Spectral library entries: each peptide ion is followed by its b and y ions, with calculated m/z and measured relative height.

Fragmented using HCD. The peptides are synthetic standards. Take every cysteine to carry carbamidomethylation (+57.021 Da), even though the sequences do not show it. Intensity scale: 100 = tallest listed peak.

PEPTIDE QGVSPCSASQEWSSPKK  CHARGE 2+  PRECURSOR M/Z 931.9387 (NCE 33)
mz:1578.7217 i:22.0 assignment:y14+
mz:1491.6897 i:70.0 assignment:y13+
mz:1394.6368 i:15.0 assignment:y12+
mz:1234.6062 i:40.0 assignment:y11+
mz:1147.5742 i:23.0 assignment:y10+
mz:1076.5371 i:46.0 assignment:y9+
mz:989.5051 i:14.0 assignment:y8+
mz:867.9094 i:3.0 assignment:y16++
mz:861.4465 i:17.0 assignment:y7+
mz:858.8859 i:3.0 assignment:b16++
mz:789.8645 i:49.0 assignment:y14++
mz:746.3484 i:100.0 assignment:y13++
mz:732.4039 i:25.0 assignment:y6+
mz:697.8221 i:11.0 assignment:y12++
mz:629.2712 i:2.0 assignment:b6+
mz:546.3246 i:23.0 assignment:y5+
mz:469.2405 i:4.0 assignment:b5+
mz:459.2926 i:21.0 assignment:y4+
mz:372.2605 i:42.0 assignment:y3+
mz:372.1878 i:18.0 assignment:b4+
mz:285.1557 i:53.0 assignment:b3+
mz:275.2078 i:4.0 assignment:y2+
mz:186.0873 i:29.0 assignment:b2+
mz:147.1128 i:9.0 assignment:y1+

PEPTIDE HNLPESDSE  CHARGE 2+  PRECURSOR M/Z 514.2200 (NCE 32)
mz:880.3795 i:20.0 assignment:b8+
mz:793.3475 i:57.0 assignment:b7+
mz:776.3309 i:6.0 assignment:y7+
mz:678.3206 i:13.0 assignment:b6+
mz:663.2468 i:8.0 assignment:y6+
mz:591.2885 i:47.0 assignment:b5+
mz:462.2459 i:6.0 assignment:b4+
mz:440.6934 i:1.0 assignment:b8++
mz:365.1932 i:100.0 assignment:b3+
mz:350.1194 i:3.0 assignment:y3+
mz:339.6639 i:2.0 assignment:b6++
mz:296.1479 i:7.0 assignment:b5++
mz:252.1091 i:56.0 assignment:b2+
mz:235.0925 i:71.0 assignment:y2+
mz:231.6266 i:6.0 assignment:b4++
mz:148.0604 i:74.0 assignment:y1+

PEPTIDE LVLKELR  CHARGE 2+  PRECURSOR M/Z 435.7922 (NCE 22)
mz:757.4930 i:6.0 assignment:y6+
mz:658.4246 i:100.0 assignment:y5+
mz:583.3813 i:11.0 assignment:b5+
mz:545.3406 i:33.0 assignment:y4+
mz:454.3388 i:2.0 assignment:b4+
mz:417.2456 i:15.0 assignment:y3+
mz:379.2502 i:26.0 assignment:y6++
mz:329.7159 i:60.0 assignment:y5++
mz:326.2438 i:4.0 assignment:b3+
mz:288.2030 i:21.0 assignment:y2+
mz:273.1739 i:2.0 assignment:y4++
mz:213.1598 i:39.0 assignment:b2+
mz:175.1190 i:3.0 assignment:y1+

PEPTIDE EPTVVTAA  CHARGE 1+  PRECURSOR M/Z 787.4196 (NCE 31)
mz:627.3348 i:15.8 assignment:b6+
mz:526.2871 i:65.8 assignment:b5+
mz:427.2187 i:100.0 assignment:b4+
mz:361.2082 i:10.5 assignment:y4+
mz:328.1503 i:57.9 assignment:b3+
mz:262.1397 i:15.8 assignment:y3+
mz:227.1026 i:10.5 assignment:b2+
mz:161.0921 i:13.2 assignment:y2+

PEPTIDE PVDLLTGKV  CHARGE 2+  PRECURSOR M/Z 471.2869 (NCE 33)
mz:844.5139 i:26.0 assignment:y8+
mz:824.4876 i:1.0 assignment:b8+
mz:745.4454 i:59.0 assignment:y7+
mz:696.3926 i:3.0 assignment:b7+
mz:639.3712 i:3.0 assignment:b6+
mz:630.4185 i:17.0 assignment:y6+
mz:538.3235 i:10.0 assignment:b5+
mz:517.3344 i:24.0 assignment:y5+
mz:425.2395 i:54.0 assignment:b4+
mz:412.7475 i:1.0 assignment:b8++
mz:404.2504 i:57.0 assignment:y4+
mz:312.1554 i:100.0 assignment:b3+
mz:303.2027 i:40.0 assignment:y3+
mz:246.1812 i:30.0 assignment:y2+
mz:197.1284 i:43.0 assignment:b2+
mz:118.0863 i:6.0 assignment:y1+

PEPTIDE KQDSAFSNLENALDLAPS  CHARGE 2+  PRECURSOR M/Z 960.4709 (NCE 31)
mz:1717.8391 i:5.0 assignment:b16+
mz:1646.8020 i:1.0 assignment:b15+
mz:1533.7180 i:3.0 assignment:b14+
mz:1418.6910 i:1.0 assignment:b13+
mz:1305.6069 i:2.0 assignment:b12+
mz:1234.5698 i:2.0 assignment:b11+
mz:1120.5270 i:3.0 assignment:b10+
mz:991.4843 i:3.0 assignment:b9+
mz:878.4003 i:2.0 assignment:b8+
mz:767.3626 i:5.0 assignment:b14++
mz:764.3574 i:2.0 assignment:b7+
mz:677.3253 i:5.0 assignment:b6+
mz:653.3071 i:13.0 assignment:b12++
mz:617.7886 i:3.0 assignment:b11++
mz:560.7671 i:1.0 assignment:b10++
mz:530.2569 i:3.0 assignment:b5+
mz:459.2198 i:1.0 assignment:b4+
mz:372.1878 i:1.0 assignment:b3+
mz:274.1397 i:7.0 assignment:y3+
mz:203.1026 i:100.0 assignment:y2+

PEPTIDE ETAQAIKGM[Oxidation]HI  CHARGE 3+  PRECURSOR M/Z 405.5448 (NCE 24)
mz:785.4338 i:8.0 assignment:y7+
mz:714.3967 i:4.0 assignment:y6+
mz:601.3126 i:15.0 assignment:y5+
mz:543.2922 i:17.0 assignment:y10++
mz:492.7684 i:90.0 assignment:y9++
mz:473.2177 i:17.0 assignment:y4+
mz:457.2498 i:45.0 assignment:y8++
mz:393.2206 i:100.0 assignment:y7++
mz:357.7020 i:22.0 assignment:y6++
mz:301.1600 i:36.0 assignment:y5++
mz:269.1608 i:5.0 assignment:y2+
mz:231.0975 i:2.0 assignment:b2+
mz:132.1019 i:4.0 assignment:y1+

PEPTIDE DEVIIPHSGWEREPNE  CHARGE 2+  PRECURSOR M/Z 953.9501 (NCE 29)
mz:1450.6710 i:3.0 assignment:y12+
mz:1337.5869 i:59.0 assignment:y11+
mz:1240.5342 i:4.0 assignment:y10+
mz:1103.4752 i:12.0 assignment:y9+
mz:1016.4432 i:8.0 assignment:y8+
mz:959.4218 i:2.0 assignment:y7+
mz:896.4366 i:2.0 assignment:y15++
mz:891.4570 i:2.0 assignment:b8+
mz:880.4235 i:1.0 assignment:b15++
mz:831.9153 i:3.0 assignment:y14++
mz:782.3812 i:3.0 assignment:y13++
mz:774.8757 i:1.0 assignment:b13++
mz:773.3424 i:3.0 assignment:y6+
mz:725.8391 i:11.0 assignment:y12++
mz:669.2971 i:61.0 assignment:y11++
mz:644.2998 i:5.0 assignment:y5+
mz:620.7707 i:11.0 assignment:y10++
mz:570.3134 i:7.0 assignment:b5+
mz:457.2293 i:62.0 assignment:b4+
mz:359.1561 i:6.0 assignment:y3+
mz:344.1452 i:100.0 assignment:b3+
mz:245.0768 i:29.0 assignment:b2+

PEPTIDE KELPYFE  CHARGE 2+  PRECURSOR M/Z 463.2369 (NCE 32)
mz:778.4134 i:15.0 assignment:b6+
mz:631.3450 i:78.0 assignment:b5+
mz:555.2449 i:11.0 assignment:y4+
mz:468.2816 i:21.0 assignment:b4+
mz:458.1922 i:2.0 assignment:y3+
mz:371.2289 i:48.0 assignment:b3+
mz:295.1288 i:65.0 assignment:y2+
mz:258.1448 i:13.0 assignment:b2+
mz:148.0604 i:100.0 assignment:y1+

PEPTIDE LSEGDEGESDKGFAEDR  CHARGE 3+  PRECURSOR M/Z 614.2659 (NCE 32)
mz:1511.6245 i:2.0 assignment:y14+
mz:1339.5760 i:3.0 assignment:y12+
mz:1210.5334 i:14.0 assignment:y11+
mz:1153.5120 i:5.0 assignment:y10+
mz:1024.4694 i:25.0 assignment:y9+
mz:937.4374 i:12.0 assignment:y8+
mz:864.3532 i:100.0 assignment:y16++
mz:822.4105 i:26.0 assignment:y7+
mz:820.8372 i:63.0 assignment:y15++
mz:756.3159 i:88.0 assignment:y14++
mz:727.8051 i:19.0 assignment:y13++
mz:694.3155 i:63.0 assignment:y6+
mz:670.2917 i:51.0 assignment:y12++
mz:637.2940 i:15.0 assignment:y5+
mz:605.7704 i:46.0 assignment:y11++
mz:577.2596 i:5.0 assignment:y10++
mz:512.7383 i:15.0 assignment:y9++
mz:490.2256 i:31.0 assignment:y4+
mz:469.2223 i:5.0 assignment:y8++
mz:419.1885 i:13.0 assignment:y3+
mz:411.7089 i:8.0 assignment:y7++
mz:290.1459 i:21.0 assignment:y2+
mz:201.1234 i:41.0 assignment:b2+
mz:175.1190 i:50.0 assignment:y1+

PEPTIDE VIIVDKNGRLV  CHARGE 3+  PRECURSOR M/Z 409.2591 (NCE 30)
mz:900.5261 i:26.0 assignment:y8+
mz:801.4577 i:79.0 assignment:y7+
mz:686.4308 i:29.0 assignment:y6+
mz:563.8508 i:23.0 assignment:y10++
mz:558.3358 i:51.0 assignment:y5+
mz:554.8455 i:2.0 assignment:b10++
mz:507.3087 i:100.0 assignment:y9++
mz:498.3035 i:5.0 assignment:b9++
mz:450.7667 i:61.0 assignment:y8++
mz:444.2929 i:16.0 assignment:y4+
mz:401.2325 i:44.0 assignment:y7++
mz:343.7190 i:21.0 assignment:y6++
mz:231.1703 i:2.0 assignment:y2+
mz:213.1598 i:38.0 assignment:b2+
mz:118.0863 i:11.0 assignment:y1+

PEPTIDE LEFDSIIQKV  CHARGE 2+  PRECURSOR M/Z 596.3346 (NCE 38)
mz:1078.5779 i:8.0 assignment:y9+
mz:949.5353 i:27.0 assignment:y8+
mz:802.4669 i:18.0 assignment:y7+
mz:705.3454 i:5.0 assignment:b6+
mz:687.4399 i:20.0 assignment:y6+
mz:600.4079 i:6.0 assignment:y5+
mz:592.2613 i:10.0 assignment:b5+
mz:505.2293 i:4.0 assignment:b4+
mz:487.3239 i:32.0 assignment:y4+
mz:390.2024 i:4.0 assignment:b3+
mz:374.2398 i:28.0 assignment:y3+
mz:246.1812 i:73.0 assignment:y2+
mz:243.1339 i:100.0 assignment:b2+
mz:118.0863 i:2.0 assignment:y1+

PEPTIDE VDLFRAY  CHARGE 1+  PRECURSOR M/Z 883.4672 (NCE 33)
mz:784.3988 i:1.0 assignment:y6+
mz:702.3933 i:6.0 assignment:b6+
mz:669.3719 i:100.0 assignment:y5+
mz:631.3562 i:18.0 assignment:b5+
mz:556.2878 i:3.0 assignment:y4+
mz:475.2551 i:3.0 assignment:b4+
mz:409.2194 i:3.0 assignment:y3+
mz:328.1867 i:15.0 assignment:b3+
mz:215.1026 i:4.0 assignment:b2+